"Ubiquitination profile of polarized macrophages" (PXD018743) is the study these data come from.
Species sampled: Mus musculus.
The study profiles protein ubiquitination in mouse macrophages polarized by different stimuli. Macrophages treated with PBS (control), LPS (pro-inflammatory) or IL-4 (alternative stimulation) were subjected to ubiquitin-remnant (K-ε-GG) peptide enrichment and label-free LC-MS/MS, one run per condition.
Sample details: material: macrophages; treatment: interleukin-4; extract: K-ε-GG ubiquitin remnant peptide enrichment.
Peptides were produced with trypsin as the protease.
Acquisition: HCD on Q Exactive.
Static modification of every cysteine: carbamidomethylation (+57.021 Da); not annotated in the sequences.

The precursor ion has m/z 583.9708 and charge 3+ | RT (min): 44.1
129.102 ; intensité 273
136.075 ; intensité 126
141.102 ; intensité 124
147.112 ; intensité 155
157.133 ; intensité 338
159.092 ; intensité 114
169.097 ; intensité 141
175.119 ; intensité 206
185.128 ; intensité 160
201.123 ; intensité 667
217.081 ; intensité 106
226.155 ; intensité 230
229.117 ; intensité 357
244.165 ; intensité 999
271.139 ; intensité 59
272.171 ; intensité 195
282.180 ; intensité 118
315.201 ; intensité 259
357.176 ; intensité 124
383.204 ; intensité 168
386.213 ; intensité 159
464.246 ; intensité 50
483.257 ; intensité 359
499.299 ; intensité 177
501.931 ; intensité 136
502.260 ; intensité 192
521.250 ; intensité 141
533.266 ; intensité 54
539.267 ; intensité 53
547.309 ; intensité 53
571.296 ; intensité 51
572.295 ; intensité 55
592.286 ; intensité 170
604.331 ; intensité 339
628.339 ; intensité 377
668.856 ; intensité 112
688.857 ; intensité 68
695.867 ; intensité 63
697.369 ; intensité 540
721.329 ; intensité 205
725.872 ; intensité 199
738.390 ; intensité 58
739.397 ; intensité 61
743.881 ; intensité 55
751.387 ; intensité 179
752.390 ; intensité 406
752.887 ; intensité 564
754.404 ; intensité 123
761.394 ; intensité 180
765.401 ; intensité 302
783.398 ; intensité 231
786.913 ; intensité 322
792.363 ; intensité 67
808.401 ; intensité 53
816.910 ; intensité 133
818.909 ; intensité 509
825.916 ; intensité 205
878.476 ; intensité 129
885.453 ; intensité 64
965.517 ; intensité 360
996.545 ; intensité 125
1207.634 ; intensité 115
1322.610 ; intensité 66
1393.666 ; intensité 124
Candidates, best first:
  VEQWK[+114.0429]SLHELNPR: 0.99
Modified residues: a diglycine remnant of ubiquitin on K5 | Error: -3.0 ppm | Intensity explained: 48% | Bond coverage: 12 of 12 | Precursor neutral mass: 1748.891 Da | Order taken from the database: none
Labelled peaks:
159.092: imm W
175.119: y1+
201.123: a2+
229.117: b2+
272.171: y2+
357.176: b3+
383.204: y6++
386.213: y3+
483.257: y8++
499.299: y4+
604.331: y9++
628.339: y5+
688.857: y10-NH3++
697.369: y10++
752.390: y11-H2O++
752.887: y11-NH3++
761.394: y11++
765.401: y6+
816.910: y12-H2O++
825.916: y12++
878.476: y7+
965.517: y8+
1207.634: y9+